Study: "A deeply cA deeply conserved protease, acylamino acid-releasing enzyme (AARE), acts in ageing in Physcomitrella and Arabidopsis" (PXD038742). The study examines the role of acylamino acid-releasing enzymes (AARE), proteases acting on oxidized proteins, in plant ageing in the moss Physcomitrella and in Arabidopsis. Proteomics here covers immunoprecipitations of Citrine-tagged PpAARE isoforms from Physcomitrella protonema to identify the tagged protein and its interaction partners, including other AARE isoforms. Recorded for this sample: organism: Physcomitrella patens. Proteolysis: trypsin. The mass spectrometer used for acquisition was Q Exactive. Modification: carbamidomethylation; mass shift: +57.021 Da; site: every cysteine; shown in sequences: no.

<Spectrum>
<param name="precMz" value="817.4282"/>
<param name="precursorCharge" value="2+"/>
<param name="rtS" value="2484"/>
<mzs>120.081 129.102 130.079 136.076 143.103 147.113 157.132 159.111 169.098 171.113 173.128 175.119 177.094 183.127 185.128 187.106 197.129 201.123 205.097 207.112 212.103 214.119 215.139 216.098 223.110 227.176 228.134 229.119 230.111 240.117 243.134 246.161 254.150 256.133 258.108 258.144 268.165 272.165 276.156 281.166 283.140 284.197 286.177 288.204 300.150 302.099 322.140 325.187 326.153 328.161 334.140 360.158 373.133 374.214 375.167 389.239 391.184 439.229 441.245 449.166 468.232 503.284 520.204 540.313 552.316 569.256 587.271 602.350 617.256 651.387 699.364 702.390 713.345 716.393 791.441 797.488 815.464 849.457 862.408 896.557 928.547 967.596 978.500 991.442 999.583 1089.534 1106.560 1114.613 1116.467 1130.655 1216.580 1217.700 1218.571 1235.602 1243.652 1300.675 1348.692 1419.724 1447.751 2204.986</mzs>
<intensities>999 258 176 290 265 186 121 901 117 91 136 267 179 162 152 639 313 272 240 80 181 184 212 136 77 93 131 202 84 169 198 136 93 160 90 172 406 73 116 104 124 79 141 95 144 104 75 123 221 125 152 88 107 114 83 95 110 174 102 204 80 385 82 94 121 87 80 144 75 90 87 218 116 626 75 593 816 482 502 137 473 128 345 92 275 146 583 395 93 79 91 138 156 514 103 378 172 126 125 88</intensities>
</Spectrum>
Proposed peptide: SVFGEDALVNVNIEK - firm, 99%
Modified residues: none
Chemical formula: C72H116N18O25
Precursor error: +3.6 ppm
Intensity explained: 40%
Bonds covered: 13 of 14
Order not fixed by the main ion series: S1-V2
Annotation:
120.081 imm. F
129.102 y1-H2O
147.113 y1
159.111 a2
169.098 b2-H2O
187.106 b2
258.144 y2-H2O
276.156 y2
284.197 ALV internal
302.099 GED internal
328.161 NVN internal
334.140 FGE internal
373.133 GEDA internal
389.239 y3
441.245 NVNI internal
449.166 FGED internal
503.284 y4
602.350 y5
617.256 b6-H2O
699.364 y6-NH3
716.393 y6
815.464 y7
928.547 y8
999.583 y9
1114.613 y10
1243.652 y11
1300.675 y12
1447.751 y13